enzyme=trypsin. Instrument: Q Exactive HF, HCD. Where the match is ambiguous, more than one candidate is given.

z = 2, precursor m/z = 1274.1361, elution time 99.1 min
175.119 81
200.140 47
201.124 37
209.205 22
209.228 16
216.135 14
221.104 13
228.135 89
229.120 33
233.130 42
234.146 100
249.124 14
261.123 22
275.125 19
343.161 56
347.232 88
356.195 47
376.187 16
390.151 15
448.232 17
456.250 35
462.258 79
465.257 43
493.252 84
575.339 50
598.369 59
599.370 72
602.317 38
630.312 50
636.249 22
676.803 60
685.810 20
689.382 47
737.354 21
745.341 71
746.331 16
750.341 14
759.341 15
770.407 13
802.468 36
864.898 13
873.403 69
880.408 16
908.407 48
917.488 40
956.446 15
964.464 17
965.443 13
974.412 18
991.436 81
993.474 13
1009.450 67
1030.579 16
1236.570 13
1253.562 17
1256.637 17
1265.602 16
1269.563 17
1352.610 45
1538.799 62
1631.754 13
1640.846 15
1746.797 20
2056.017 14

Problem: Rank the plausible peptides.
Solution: NLQHHDYTPYTFLDLNLDLSK
Reliability: high

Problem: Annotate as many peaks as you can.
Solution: 234.146 (y2 +SK); 347.232 (y3 +L); 462.258 (y4 +D); 575.339 (y5 +L); 689.382 (y6 +N); 802.468 (y7 +L); 917.488 (y8 +D); 1030.579 (y9 +L); 1538.799 (y13); 228.135 (b2 +NL); 356.195 (b3 +Q); 493.252 (b4 +H); 630.312 (b5 +H); 745.341 (b6 +D); 908.407 (b7 +Y); 1009.450 (b8 +T); 1269.563 (b10 +PY); 685.810 (b11^2 +T); 759.341 (b12^2 +F); 873.403 (b14^2 +LD); 216.135 (y2-H2O); 991.436 (b8-H2O); 1352.610 (b11-H2O); 676.803 (b11-H2O^2); 750.341 (b12-H2O^2); 864.898 (b14-NH3^2); 200.140 (a2); 465.257 (a4); 602.317 (a5); 880.408 (a7); 1265.602 (precursor-NH3^2); 201.124 (int(LS)); 229.120 (int(LD)); 233.130 (int(PY-CO)); 249.124 (int(TF)); 261.123 (int(PY)); 275.125 (int(HH)); 343.161 (int(DLN)); 376.187 (int(FLD)); 390.151 (int(HHD)); 737.354 (int(PYTFLD))

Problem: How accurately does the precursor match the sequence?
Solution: m/z (calc) = 1274.1294; error = +5.3 ppm.

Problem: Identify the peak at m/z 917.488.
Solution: The ion y8 gives the peak at m/z 917.488; it corresponds to the last 8 residues (DLNLDLSK), charge 1+.